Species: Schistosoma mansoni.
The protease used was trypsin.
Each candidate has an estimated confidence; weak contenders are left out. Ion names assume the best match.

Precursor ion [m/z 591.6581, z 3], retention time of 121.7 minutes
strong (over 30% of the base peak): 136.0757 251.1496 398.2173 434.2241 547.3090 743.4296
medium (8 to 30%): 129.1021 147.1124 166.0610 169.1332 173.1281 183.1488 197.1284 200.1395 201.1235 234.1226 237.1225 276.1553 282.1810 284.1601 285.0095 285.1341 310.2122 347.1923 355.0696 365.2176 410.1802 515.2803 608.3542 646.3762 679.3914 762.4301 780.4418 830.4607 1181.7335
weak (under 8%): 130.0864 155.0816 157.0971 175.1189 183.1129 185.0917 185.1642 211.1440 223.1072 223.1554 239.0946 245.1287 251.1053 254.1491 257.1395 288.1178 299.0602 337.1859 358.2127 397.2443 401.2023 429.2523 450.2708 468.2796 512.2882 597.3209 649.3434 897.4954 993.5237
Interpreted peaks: y1 +K 147.1124; y2 +E 276.1553; y3 +A 347.1923; y4 +S 434.2241; y5 +I 547.3090; y6 +V 646.3762; y7 +P 743.4296; y8 +S 830.4607; y9 +Y 993.5237; b2 +IH 251.1496; b3 +F 398.2173; b5 +PL 608.3542; b6 +A 679.3914; b7 +T 780.4418; y1-H2O 129.1021; y1-NH3 130.0864; b7-H2O 762.4301; a2 223.1554; int. SP-CO 157.0971; int. PV-CO 169.1332; int. IS-CO 173.1281; int. IS-H2O 183.1129; int. PL-CO 183.1488; int. SP 185.0917; int. PV 197.1284; int. IS 201.1235; int. PL 211.1440; int. FP 245.1287; int. HF-CO 257.1395; int. PLA 282.1810; int. SPV 284.1601; int. HF 285.1341; int. SAE 288.1178; int. PVI 310.2122; int. FPL 358.2127; int. SPVI 397.2443; int. ISAE 401.2023; int. FPLA 429.2523; int. PVISA 468.2796; int. PVISAE 597.3209; immonium Y 136.0757
Suggested sequence: IHFPLATYSPVISAEK
Match confidence: 99%
Next best: nothing close
PTMs: none
Elemental formula: C84H129N19O23
Precursor mass error: +0.9 ppm
Share of listed intensity explained: 80%
Taxon: Schistosoma mansoni
Neutral mass: 1771.952 Da